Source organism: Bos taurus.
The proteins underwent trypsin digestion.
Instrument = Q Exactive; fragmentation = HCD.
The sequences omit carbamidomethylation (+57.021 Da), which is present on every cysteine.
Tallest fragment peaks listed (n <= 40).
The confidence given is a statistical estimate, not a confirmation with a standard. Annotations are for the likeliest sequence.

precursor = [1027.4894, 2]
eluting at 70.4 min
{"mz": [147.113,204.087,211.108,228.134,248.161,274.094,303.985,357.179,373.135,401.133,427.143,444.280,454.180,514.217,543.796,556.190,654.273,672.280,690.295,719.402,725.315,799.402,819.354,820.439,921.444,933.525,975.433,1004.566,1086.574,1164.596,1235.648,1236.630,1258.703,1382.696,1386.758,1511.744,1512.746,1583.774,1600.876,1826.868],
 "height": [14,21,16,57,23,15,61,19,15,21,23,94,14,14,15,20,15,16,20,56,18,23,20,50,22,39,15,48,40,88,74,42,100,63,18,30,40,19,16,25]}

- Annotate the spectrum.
  444.280: y4
1164.596: y11
1235.648: y12
1382.696: y13
228.134: b2
719.402: y7
820.439: y8
1004.566: y10
1512.746: y14 isotope
933.525: y9
1511.744: y14
1826.868: y17
248.161: y2
819.354: b7
357.179: b3
211.108: b2-NH3
672.280: b6
373.135: internal QED
654.273: b6-H2O
147.113: y1

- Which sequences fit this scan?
  VQEDAEFACALTSSTPVTK, confident

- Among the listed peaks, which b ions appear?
  b2, b3, b6 and b7.

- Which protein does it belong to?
  Helicase-like transcription factor (HLTF, A0AAA9RXM7), residues 435 to 453.